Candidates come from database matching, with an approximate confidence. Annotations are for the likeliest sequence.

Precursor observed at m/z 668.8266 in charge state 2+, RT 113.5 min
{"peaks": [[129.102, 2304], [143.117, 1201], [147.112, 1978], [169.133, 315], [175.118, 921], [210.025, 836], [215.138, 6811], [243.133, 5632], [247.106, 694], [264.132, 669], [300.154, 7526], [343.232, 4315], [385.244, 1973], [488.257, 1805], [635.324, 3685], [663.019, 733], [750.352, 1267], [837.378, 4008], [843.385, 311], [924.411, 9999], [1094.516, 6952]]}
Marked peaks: 175.118 is y1, 488.257 is y4, 635.324 is y5, 750.352 is y6, 837.378 is y7, 924.411 is y8, 1094.516 is y10, 243.133 is b2, 300.154 is b3, 215.138 is a2
Best hit: LEGLSSDFGQQR
How sure: 99%
Explained intensity: 76% | Protein: Phosphomethylpyrimidine synthase (thiC, Q88DA5) | Protein's organism: Pseudomonas putida | Precursor neutral mass: 1335.639 Da | Stretches of unproven order: L1-E2, G9-Q11

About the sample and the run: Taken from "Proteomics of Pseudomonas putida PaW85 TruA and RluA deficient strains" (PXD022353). Sample organism: Pseudomonas putida KT2440. Experimental condition: strain: PaW85 (KT2440 isogenic); material: whole cells; genotype: truA deletion; medium: M9 glucose + casamino acids; time: mid-log phase. The protein sample was treated with trypsin for digestion. Spectra from LTQ Orbitrap XL.